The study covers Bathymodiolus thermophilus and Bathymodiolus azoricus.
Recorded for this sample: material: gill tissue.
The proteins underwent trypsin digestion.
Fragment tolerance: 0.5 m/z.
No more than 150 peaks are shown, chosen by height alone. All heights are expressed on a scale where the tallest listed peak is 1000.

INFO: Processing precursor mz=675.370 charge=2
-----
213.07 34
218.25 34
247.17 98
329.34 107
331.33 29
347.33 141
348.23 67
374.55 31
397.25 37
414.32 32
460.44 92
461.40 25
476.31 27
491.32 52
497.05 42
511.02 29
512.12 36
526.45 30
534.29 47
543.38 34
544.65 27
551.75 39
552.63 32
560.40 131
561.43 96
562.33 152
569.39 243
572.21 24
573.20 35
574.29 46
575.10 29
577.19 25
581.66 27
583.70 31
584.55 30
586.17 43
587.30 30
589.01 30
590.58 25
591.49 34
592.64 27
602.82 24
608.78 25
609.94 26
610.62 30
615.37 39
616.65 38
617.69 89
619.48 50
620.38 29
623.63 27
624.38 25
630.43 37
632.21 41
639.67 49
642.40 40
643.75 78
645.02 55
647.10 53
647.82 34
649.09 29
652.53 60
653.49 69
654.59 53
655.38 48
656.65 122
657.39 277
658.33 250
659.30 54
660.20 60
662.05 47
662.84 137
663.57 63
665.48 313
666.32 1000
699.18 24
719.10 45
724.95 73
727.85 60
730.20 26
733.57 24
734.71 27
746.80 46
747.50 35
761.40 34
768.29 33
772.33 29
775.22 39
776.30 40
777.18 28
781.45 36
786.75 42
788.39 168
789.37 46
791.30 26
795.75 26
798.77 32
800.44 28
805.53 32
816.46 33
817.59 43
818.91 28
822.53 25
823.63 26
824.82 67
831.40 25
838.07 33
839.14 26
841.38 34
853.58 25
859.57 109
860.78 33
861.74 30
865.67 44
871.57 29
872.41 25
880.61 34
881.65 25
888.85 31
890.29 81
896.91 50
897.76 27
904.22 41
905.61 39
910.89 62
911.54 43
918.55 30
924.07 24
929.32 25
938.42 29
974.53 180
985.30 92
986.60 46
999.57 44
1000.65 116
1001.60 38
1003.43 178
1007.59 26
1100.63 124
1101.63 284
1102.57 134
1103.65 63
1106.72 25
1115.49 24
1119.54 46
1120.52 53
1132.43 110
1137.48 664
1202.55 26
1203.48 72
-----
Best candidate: IVYDALNTIEAK [0.99]
Modifications: none; Elemental formula: C61H100N14O20; Calculated monoisotopic mass: 1348.7238 Da; Explained intensity: 38%; Cleavages seen: 7 of 11; Stretches of unproven order: I1-V2, L6-T8, A11-K12
Peaks accounted for:
666.32 → prec-H2O(2+)
1137.48 → y10
657.39 → b6-H2O or y6-H2O
569.39 → y10(2+)
974.53 → y9
1003.43 → b9
788.39 → y7
562.33 → b5
347.33 → y3
560.40 → y10-H2O(2+)
1132.43 → b10
859.57 → y8
329.34 → y6-H2O(2+) or y3-H2O
460.44 → y4
890.29 → b8
491.32 → b4
534.29 → a5
218.25 → y2
461.40 → y4 M+1